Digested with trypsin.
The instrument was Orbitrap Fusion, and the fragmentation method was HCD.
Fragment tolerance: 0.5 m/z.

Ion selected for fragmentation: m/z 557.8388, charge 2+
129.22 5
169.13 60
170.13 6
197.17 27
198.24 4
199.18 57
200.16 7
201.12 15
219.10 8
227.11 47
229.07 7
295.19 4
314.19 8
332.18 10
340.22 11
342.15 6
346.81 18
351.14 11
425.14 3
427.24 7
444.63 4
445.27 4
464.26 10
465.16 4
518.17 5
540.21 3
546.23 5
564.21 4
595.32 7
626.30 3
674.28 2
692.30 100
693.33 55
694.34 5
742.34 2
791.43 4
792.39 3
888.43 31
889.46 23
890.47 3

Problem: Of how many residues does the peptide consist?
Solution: It has 10 residues.

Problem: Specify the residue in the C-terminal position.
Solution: K, lysine.

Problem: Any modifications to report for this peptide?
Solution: Negative.

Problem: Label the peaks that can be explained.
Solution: 351.14 = y3+; 464.26 = y4+; 595.32 = y5+; 692.30 = y6+; 346.81 = y6++; 791.43 = y7+; 888.43 = y8+; 444.63 = y8++; 227.11 = b2+; 674.28 = y6-H2O+; 199.18 = a2+; 465.16 = y4+ 13C; 693.33 = y6+ 13C

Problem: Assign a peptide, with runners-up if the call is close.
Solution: LIPVPMIGFK (confident)

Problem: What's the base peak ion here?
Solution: m/z 692.30 is assigned as y6+, that is, the last 6 residues (PMIGFK), charge 1+.

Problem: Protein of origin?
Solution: 54 kDa nucleoporin (nup54.S, A0A8J1LKZ2), residues 404 to 413 (shared; other genes: 1).